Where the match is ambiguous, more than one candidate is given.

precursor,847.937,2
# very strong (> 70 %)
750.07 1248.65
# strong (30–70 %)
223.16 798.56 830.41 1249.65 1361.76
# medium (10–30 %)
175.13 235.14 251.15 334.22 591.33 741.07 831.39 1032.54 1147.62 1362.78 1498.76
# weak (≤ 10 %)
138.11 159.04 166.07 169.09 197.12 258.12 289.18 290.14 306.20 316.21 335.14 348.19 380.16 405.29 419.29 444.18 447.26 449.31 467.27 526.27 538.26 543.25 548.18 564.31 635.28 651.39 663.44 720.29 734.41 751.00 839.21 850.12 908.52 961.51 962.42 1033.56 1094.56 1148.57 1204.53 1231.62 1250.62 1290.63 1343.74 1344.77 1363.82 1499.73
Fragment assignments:
ion	m/z
y1	175.13
y3	405.29
y4	591.33
y5	720.29
y7	961.51
y8	1032.54
y9	1147.62
y10	1248.65
y11	1361.76
y12	1498.76
y12++	750.07
y13++	798.56
b2	197.12
b3	334.22
b4	447.26
b6	663.44
b7	734.41
b11	1290.63
y2-NH3	289.18
y6-H2O	830.41
y10-NH3	1231.62
y11-H2O	1343.74
y11-NH3	1344.77
y12-H2O++	741.07
b3-H2O	316.21
a2	169.09
a4	419.29
a6	635.28
precursor-H2O++	839.21
W immonium	159.04
y7 isotope	962.42
y8 isotope	1033.56
y9 isotope	1148.57
y10 isotope	1249.65
y11 isotope	1362.78
y12 isotope	1499.73
Top hit: VPHITDAIQEWVMR, 0.99
Chemical formula: C76H119N21O21S
Calculated monoisotopic mass: 1693.8610 Da
Matched intensity: 74%
Bond coverage: 11 of 13
Protein: CTP synthase 1 (CTPS1, P17812)
Position in protein: 114-127
Taxon: Homo sapiens
Specificity: one end was not made by the enzyme

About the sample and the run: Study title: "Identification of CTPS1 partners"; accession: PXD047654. Species sampled: Homo sapiens. The study asks which proteins associate with the CTP synthetase CTPS1. GFP-tagged CTPS1 or GFP alone was stably expressed in CTPS1-knockout HEK293T cells and pulled down with anti-GFP beads for interactor identification by LC-MS/MS, with four independent samples per bait. Proteins were digested with trypsin. Peptides were fragmented with HCD and the spectra were recorded on Orbitrap Fusion. Fragment m/z values are accurate only to about 0.5.